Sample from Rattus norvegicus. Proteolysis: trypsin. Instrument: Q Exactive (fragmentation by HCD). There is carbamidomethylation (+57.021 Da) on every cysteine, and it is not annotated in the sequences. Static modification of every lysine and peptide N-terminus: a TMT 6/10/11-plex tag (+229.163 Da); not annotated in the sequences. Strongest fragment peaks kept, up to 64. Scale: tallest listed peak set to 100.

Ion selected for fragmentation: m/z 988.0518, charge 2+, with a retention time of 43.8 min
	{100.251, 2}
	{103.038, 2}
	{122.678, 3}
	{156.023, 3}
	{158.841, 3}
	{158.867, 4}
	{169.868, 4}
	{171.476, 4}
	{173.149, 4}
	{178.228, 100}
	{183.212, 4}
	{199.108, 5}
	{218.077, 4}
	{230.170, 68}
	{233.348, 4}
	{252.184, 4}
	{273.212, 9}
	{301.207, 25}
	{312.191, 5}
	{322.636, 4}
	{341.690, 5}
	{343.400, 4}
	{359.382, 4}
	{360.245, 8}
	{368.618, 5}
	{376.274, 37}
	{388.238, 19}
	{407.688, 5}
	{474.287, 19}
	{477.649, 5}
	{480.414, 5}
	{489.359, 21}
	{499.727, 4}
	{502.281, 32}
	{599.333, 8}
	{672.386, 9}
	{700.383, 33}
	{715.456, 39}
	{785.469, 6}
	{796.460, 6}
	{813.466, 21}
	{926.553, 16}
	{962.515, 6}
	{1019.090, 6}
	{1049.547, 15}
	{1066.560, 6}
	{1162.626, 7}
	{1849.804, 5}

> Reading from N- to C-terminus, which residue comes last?
Lysine, symbol K.

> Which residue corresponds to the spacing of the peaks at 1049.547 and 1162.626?
A residue mass of 113.084, that of leucine or isoleucine (L/I), matches the observed gap of 113.079.

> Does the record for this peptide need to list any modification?
No.

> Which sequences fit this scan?
ASNPTLLSSCPEIK, probability 0.99

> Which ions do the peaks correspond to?
376.274: y1+; 489.359: y2+; 715.456: y4+; 962.515: y6+; 1049.547: y7+; 1162.626: y8+; 301.207: b1+; 388.238: b2+; 502.281: b3+; 599.333: b4+; 700.383: b5+; 813.466: b6+; 926.553: b7+; 273.212: a1+; 360.245: a2+; 474.287: a3+; 672.386: a5+; 785.469: a6+; 199.108: internal PT; 312.191: internal PTL; 230.170: cleaved tag

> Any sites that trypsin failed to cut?
No, none.

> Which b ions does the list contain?
b1, b2, b3, b4, b5, b6 and b7.

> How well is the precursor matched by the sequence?
The computed m/z is 988.0504; the error is therefore +1.5 ppm.

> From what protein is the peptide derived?
Pyridoxal phosphate homeostasis protein (Plpbp, A0ABK0LN13), residues 77 to 90.